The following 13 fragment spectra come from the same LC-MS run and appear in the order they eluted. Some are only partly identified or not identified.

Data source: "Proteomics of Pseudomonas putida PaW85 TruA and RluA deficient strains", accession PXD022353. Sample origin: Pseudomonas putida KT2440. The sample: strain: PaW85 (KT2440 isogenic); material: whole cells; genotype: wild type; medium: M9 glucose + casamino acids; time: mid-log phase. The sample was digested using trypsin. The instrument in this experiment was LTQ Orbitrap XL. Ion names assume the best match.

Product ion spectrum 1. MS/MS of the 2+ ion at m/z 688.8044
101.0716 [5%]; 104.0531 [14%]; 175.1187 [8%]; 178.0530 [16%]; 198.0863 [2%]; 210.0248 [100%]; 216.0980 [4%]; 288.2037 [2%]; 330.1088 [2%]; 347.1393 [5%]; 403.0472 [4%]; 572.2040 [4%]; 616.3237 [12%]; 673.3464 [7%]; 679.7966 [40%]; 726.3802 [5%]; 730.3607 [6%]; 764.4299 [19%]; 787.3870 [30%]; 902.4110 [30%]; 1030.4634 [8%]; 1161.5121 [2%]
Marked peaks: 175.1187 [y1 +R], 288.2037 [y2 +L], 616.3237 [y5 +PAC(cam)], 673.3464 [y6 +G], 730.3607 [y7 +G], 787.3870 [y8 +G], 902.4110 [y9 +N(deam)], 1030.4634 [y10 +Q], 1161.5121 [y11 +M], 216.0980 [b2 +QS], 347.1393 [b3 +M], 198.0863 [b2-18], 330.1088 [b3-17], 572.2040 [b5-18], 101.0716 [a1], 679.7966 [parent-18^2], 104.0531 [Imm-M]
Best match: QSMQN(deam)GGGPAC(cam)LR
P(correct): 0.99
Residues the ladder does not order: Q1-S2, P9-C11

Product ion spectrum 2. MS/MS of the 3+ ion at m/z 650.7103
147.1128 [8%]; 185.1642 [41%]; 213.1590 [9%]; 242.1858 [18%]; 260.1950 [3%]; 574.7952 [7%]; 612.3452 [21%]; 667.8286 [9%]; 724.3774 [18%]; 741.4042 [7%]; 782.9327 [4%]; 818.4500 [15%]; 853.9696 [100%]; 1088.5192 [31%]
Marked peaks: 147.1128 [y1 +K], 260.1950 [y2 +I], 782.9327 [y13^2], 818.4500 [y14^2 +A], 853.9696 [y15^2 +A], 612.3452 [y16^3 +K], 242.1858 [b2 +LK]
Best match: LKAAAQSIDRTPHWLIK via the M+2 peak
P(correct): 0.90
Residues the ladder does not order: A5-L15

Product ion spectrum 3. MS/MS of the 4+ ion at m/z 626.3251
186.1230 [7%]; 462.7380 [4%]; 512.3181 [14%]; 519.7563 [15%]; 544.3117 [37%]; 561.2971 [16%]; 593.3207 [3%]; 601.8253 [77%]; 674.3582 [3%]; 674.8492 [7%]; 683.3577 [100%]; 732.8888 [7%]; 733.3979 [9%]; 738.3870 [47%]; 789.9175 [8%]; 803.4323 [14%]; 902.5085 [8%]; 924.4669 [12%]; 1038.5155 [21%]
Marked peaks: 561.2971 [y5], 803.4323 [y7 +NK], 902.5085 [y8 +V], 544.3117 [y10^2 +GK], 601.8253 [y11^2 +N(deam)], 683.3577 [y12^2 +Y], 732.8888 [y13^2 +V], 789.9175 [y14^2 +N], 738.3870 [b6], 924.4669 [b7 +W], 462.7380 [b7^2], 1038.5155 [b8 +N], 519.7563 [b8^2], 593.3207 [y11-17^2], 674.3582 [y12-18^2], 674.8492 [y12-17^2], 186.1230 [int. GK]
Best match: NQRPELWNVYN(deam)GKVNKGESIR
P(correct): 0.90
Residues the ladder does not order: N1-L6, G12-K13, N15-K16, G17-R21

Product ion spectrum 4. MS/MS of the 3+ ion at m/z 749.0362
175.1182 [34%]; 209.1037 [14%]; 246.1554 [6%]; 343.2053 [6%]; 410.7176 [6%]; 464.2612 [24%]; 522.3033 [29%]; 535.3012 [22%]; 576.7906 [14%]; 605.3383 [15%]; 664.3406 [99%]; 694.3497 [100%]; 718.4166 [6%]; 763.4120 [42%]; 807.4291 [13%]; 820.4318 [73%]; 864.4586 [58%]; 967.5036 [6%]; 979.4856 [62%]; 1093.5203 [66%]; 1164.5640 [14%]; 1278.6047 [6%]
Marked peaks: 175.1182 [y1 +R], 246.1554 [y2 +A], 522.3033 [y4 +LY], 694.3497 [y6 +GD], 807.4291 [y7 +I], 864.4586 [y8 +G], 979.4856 [y9 +N(deam)], 1093.5203 [y10 +N], 1164.5640 [y11 +A], 1278.6047 [y12 +N], 209.1037 [b2 +HA], 464.2612 [b5 +AAL], 535.3012 [b6 +A], 664.3406 [b7 +E], 763.4120 [b8 +V], 820.4318 [b9 +G], 410.7176 [b9^2], 967.5036 [b10 +F], 576.7906 [b12^2 +NA]
Best match: HAAALAEVGFNANN(deam)GIGDLYAR
P(correct): 0.98
Residues the ladder does not order: H1-A2, A3-L5, G17-D18, L19-Y20

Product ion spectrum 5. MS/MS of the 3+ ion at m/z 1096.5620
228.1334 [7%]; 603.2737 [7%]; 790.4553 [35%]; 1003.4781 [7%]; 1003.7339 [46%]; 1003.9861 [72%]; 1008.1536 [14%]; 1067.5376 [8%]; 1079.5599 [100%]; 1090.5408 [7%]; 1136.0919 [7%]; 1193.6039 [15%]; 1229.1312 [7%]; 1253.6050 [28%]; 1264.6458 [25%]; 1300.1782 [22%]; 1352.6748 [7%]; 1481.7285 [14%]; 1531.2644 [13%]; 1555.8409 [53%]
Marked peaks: 1555.8409 [y15], 1079.5599 [y20^2], 1136.0919 [y21^2 +I], 1193.6039 [y22^2 +D], 1229.1312 [y23^2 +A], 1264.6458 [y24^2 +A], 1300.1782 [y25^2 +A], 228.1334 [b2 +QV], 1090.5408 [parent-17^3], 603.2737 [int. PYNVE]
Best match: QVMDTLAAADIPYNVEPNSGALLVKADDLSR via the M+1 peak
P(correct): 0.90
Residues the ladder does not order: Q1-V2, M3-L6, P12-E16, P17-R31

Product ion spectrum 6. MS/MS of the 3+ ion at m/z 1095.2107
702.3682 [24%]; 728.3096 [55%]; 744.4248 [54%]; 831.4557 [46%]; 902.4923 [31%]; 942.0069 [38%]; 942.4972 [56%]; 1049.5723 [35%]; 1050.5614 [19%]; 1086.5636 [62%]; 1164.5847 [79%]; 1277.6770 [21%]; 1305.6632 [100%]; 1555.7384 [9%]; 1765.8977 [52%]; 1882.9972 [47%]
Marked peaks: 744.4248 [y8], 831.4557 [y9 +S], 902.4923 [y10 +A], 1049.5723 [y11 +F], 1164.5847 [y12 +D], 1277.6770 [y13 +L], 1765.8977 [y17]
Best match: MDPKRDTVMIDNTPIDYLDFASPVSGLGSK via the M+1 peak
P(correct): 0.90
Residues the ladder does not order: M1-T13, P14-Y17, P23-K30

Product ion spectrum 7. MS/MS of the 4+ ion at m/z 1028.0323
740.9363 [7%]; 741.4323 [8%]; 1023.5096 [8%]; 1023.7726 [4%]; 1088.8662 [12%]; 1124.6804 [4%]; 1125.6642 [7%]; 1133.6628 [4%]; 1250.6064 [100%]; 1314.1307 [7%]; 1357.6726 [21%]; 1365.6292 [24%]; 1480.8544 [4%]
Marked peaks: 1133.6628 [y11], 1480.8544 [y14 +PHL], 740.9363 [y14^2], 1314.1307 [b24^2], 741.4323 [y14^2 13C]
Best match: ALDADVEHMSVERHDEVLAATSHLPHLLAFGLVDSLAK via the M+2 peak
P(correct): 0.60

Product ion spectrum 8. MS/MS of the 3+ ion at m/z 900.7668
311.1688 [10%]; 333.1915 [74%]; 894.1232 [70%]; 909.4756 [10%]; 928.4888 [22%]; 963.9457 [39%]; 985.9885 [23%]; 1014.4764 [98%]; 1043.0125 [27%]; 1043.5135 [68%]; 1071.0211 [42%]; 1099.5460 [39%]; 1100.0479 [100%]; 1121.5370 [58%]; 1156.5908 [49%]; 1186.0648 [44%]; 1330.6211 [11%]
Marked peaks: 333.1915 [y2 +WK], 909.4756 [y8], 1330.6211 [y11 +NC(cam)F], 963.9457 [y16^2], 1014.4764 [y17^2 +T], 1071.0211 [y18^2 +L], 1121.5370 [y19^2 +T], 1186.0648 [y20^2 +E], 311.1688 [b3-18]
Best match: LSQETLTSLQHMNC(cam)FTASFGIWK via the M+1 peak
P(correct): 0.85
Residues the ladder does not order: L1-Q3, S8-M12, N13-F15, T16-I21, W22-K23

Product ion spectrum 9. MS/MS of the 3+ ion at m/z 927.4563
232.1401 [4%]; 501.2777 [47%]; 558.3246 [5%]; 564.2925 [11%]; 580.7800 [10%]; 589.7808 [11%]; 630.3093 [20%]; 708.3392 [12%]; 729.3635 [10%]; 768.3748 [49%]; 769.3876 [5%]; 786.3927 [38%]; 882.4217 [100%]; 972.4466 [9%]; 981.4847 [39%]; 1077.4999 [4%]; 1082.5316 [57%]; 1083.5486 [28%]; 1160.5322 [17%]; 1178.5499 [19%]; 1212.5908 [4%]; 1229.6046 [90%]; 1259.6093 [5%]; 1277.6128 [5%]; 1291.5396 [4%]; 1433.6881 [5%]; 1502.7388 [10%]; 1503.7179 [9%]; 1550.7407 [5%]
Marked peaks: 232.1401 [y2 +GR], 564.2925 [y5 +NFA], 768.3748 [y7 +GF], 882.4217 [y8 +N], 981.4847 [y9 +V], 1082.5316 [y10 +T], 1229.6046 [y11 +F], 708.3392 [y13^2 +SV], 1502.7388 [y14 +S], 1077.4999 [b9], 1178.5499 [b10 +T], 589.7808 [b10^2], 1277.6128 [b11 +V], 1550.7407 [b14 +SSV], 1212.5908 [y11-17], 501.2777 [b4-18], 1160.5322 [b10-18], 580.7800 [b10-18^2], 1259.6093 [b11-18], 630.3093 [b11-18^2], 1433.6881 [b13-18]
Best match: EYLLKDEADTVSSVFTVNGFNFAGR via the M+1 peak
P(correct): 0.90
Residues the ladder does not order: E1-D9, S13-V14, G19-F20, N21-A23, G24-R25

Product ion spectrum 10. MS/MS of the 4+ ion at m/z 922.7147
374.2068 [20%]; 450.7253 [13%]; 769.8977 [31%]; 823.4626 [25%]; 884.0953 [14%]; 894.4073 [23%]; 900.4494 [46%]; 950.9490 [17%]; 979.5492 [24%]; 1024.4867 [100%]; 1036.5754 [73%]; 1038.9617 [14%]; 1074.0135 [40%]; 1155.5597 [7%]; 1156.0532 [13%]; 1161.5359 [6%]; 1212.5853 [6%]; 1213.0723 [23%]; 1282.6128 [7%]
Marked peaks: 1024.4867 [y9], 1161.5359 [y10 +H], 894.4073 [y16^2], 950.9490 [y17^2 +L], 1074.0135 [y19^2 +VF], 1155.5597 [y20^2 +Y], 1212.5853 [y21^2 +N], 823.4626 [b7], 979.5492 [b9 +VG], 1036.5754 [b10 +G], 769.8977 [b15^2], 1156.0532 [y20^2 13C]
Best match: VIRVPEEVGGPGANYVFLSSMIHAHADDLFQGMK via the M+3 peak
P(correct): 0.90
Residues the ladder does not order: V1-E7, V8-G9, P11-A13, V16-F17, S19-A24, A26-K34

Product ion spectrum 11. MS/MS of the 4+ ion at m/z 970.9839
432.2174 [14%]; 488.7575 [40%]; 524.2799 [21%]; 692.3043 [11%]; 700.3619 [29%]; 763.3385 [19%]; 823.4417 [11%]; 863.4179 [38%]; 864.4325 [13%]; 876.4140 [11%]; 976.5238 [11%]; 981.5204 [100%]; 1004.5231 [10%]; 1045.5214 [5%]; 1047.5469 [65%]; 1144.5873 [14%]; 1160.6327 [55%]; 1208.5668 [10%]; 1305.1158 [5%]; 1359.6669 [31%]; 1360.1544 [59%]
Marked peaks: 981.5204 [y9], 1144.5873 [y10 +Y], 1359.6669 [y24^2], 700.3619 [b6], 863.4179 [b7 +Y], 432.2174 [b7^2], 488.7575 [b8^2 +L], 1047.5469 [b9 +A], 524.2799 [b9^2], 1160.6327 [b10 +L]
Best match: RDESVIYLALPDDDDGKLLGFC(cam)QLYPSYSSLSLK via the M+3 peak
P(correct): 0.45
Other contenders: RDESVIYLALPDDDDGKLLGFC(cam)Q(deam)LYPSYSSLSLK via the M+2 peak, 0.10

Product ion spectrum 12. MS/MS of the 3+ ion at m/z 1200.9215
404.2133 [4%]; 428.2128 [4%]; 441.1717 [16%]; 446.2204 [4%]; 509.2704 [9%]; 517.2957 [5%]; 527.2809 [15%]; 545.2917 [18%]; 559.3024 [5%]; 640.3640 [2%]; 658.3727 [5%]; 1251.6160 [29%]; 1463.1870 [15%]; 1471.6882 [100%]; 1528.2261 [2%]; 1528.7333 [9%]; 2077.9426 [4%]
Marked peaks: 404.2133 [y4], 517.2957 [y5 +L], 2077.9426 [y18], 1251.6160 [y22^2], 1471.6882 [y26^2], 1528.2261 [y27^2 +I], 545.2917 [b6], 658.3727 [b7 +I], 1463.1870 [y26-17^2], 527.2809 [b6-18], 640.3640 [b7-18], 441.1717 [int. PNND], 1528.7333 [y27^2 13C]
Best match: VASSSLIPNNDPTLLFTNAGMNQFKDC(cam)FLGAEK via the M+1 peak
P(correct): 0.60

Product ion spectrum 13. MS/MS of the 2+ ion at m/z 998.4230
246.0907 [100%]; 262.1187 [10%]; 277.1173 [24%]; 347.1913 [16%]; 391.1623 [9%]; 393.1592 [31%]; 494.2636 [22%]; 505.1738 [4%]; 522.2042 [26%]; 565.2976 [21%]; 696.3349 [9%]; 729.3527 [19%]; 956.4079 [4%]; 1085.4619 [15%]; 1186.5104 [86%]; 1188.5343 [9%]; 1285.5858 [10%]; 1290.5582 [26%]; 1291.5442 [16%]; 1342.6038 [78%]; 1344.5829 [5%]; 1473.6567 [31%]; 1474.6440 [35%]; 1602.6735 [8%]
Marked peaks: 347.1913 [y3 +AEK], 494.2636 [y4 +F], 565.2976 [y5 +A], 696.3349 [y6 +M], 956.4079 [y8 +EM], 1085.4619 [y9 +E], 1186.5104 [y10 +T], 1285.5858 [y11 +V], 1342.6038 [y12 +G], 1473.6567 [y13 +M], 1602.6735 [y14 +E], 246.0907 [b2 +MN], 393.1592 [b3 +F], 522.2042 [b4 +E], 505.1738 [b4-17], 262.1187 [int. NF], 277.1173 [int. FE], 391.1623 [int. NFE]
Best match: MNFEMGVTEEMMAFAEK via the M+1 peak
P(correct): 0.99
Residues the ladder does not order: M1-N2, E10-M11, A15-K17